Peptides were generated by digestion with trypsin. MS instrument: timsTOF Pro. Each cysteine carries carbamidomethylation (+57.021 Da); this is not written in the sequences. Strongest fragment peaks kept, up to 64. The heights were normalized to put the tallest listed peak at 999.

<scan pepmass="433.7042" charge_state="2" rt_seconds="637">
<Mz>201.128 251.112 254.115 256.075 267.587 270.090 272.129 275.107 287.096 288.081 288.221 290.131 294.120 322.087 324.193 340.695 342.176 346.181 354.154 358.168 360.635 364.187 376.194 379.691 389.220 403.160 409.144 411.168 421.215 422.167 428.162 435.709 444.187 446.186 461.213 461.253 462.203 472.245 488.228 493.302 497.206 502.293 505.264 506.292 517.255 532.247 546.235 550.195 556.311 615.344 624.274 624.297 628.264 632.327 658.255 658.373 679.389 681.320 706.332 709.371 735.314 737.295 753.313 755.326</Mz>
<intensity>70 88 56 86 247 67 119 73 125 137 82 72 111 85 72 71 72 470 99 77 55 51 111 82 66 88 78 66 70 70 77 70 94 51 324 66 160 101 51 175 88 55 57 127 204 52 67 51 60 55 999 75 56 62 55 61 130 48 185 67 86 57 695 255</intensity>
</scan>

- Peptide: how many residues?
  The peptide has 7 residues.

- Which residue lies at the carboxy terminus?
  Arginine, R.

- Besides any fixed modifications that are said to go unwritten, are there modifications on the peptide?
  None to report.

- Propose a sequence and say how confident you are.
  IEYDGNR, probability 0.98

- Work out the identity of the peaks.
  {"y3": 346.181, "y4": 461.213, "y5": 624.274, "y6": 753.313, "y4-NH3": 444.187, "y6-H2O": 735.314, "internal DGN": 287.096}

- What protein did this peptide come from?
  LPS-assembly protein LptD (lptD, Q57E55), residues 76 to 82.

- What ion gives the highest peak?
  m/z 624.274 represents y5, namely the last 5 residues (YDGNR), charge 1+.

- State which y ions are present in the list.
  y3, y4, y5 and y6.